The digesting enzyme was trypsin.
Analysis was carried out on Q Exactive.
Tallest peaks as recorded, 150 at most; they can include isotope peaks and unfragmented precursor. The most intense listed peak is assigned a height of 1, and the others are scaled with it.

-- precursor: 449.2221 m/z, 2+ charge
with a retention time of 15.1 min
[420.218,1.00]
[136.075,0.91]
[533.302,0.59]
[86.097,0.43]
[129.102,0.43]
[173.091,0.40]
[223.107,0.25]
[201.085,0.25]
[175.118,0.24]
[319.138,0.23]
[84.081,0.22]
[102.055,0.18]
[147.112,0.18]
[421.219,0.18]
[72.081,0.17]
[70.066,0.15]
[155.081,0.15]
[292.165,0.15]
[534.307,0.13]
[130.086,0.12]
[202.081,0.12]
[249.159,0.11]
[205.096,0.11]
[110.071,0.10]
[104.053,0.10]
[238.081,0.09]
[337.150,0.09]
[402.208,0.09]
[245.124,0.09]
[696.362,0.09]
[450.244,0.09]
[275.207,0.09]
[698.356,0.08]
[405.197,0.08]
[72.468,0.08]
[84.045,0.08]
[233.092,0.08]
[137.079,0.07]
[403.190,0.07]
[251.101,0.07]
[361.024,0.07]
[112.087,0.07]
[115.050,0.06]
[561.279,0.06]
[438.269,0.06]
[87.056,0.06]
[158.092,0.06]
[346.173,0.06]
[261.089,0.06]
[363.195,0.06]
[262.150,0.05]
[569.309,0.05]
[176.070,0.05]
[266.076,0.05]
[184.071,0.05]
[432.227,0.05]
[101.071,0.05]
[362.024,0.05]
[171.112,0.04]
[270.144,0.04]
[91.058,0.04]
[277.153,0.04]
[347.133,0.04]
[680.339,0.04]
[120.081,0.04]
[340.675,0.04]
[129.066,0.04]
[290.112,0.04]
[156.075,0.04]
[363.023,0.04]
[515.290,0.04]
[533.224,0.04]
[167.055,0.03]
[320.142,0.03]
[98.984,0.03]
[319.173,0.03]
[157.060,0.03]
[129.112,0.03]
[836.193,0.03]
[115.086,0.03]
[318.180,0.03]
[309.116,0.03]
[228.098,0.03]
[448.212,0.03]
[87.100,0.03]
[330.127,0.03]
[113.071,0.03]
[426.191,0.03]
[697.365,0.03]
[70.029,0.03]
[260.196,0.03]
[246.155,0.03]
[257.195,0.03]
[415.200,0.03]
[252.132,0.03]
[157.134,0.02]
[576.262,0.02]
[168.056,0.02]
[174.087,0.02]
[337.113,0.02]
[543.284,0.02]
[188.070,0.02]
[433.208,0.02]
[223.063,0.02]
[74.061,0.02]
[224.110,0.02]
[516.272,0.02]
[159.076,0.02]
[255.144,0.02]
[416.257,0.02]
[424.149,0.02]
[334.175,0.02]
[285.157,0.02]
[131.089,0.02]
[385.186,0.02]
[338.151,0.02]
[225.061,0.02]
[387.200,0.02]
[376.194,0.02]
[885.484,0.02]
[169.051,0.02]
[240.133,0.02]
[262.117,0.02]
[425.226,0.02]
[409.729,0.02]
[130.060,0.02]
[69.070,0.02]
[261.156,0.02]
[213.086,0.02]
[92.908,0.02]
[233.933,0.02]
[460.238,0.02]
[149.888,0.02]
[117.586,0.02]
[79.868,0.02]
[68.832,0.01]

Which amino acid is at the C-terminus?
Residue: arginine (R).

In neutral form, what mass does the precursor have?
896.430 Da, found by subtracting 1.00728 from the m/z and multiplying the difference by 2.

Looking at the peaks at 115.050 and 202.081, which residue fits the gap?
It works out to 87.031, which fits serine (S) (residue mass 87.032).

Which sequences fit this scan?
#1 GGSYLGTSR | 0.99

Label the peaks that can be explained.
74.06: Imm-T | 86.10: Imm-L/I | 87.06: a2 | 87.10: Imm-L/I M+1 | 112.09: Imm-R-NH3 | 115.05: b2 | 129.11: Imm-R | 136.08: Imm-Y | 137.08: Imm-Y M+1 | 158.09: y1-NH3 | 159.08: internal-GT | 171.11: internal-LG | 174.09: a3 | 175.12: y1 | 184.07: b3-H2O | 202.08: b3 | 223.11: internal-SY-CO | 224.11: internal-SY-CO M+1 | 233.09: internal-SY-H2O | 245.12: y2-NH3 | 249.16: internal-YL-CO | 251.10: internal-SY | 262.15: y2 | 277.15: internal-YL | 334.18: internal-YLG | 346.17: y3-NH3 | 347.13: b4-H2O | 363.20: y3 | 402.21: y4-H2O | 403.19: y4-NH3 | 420.22: y4 | 421.22: y4 M+1 | 515.29: y5-H2O | 516.27: y5-NH3 | 533.30: y5 | 534.31: y5 M+1 | 696.36: y6 | 697.37: y6 M+1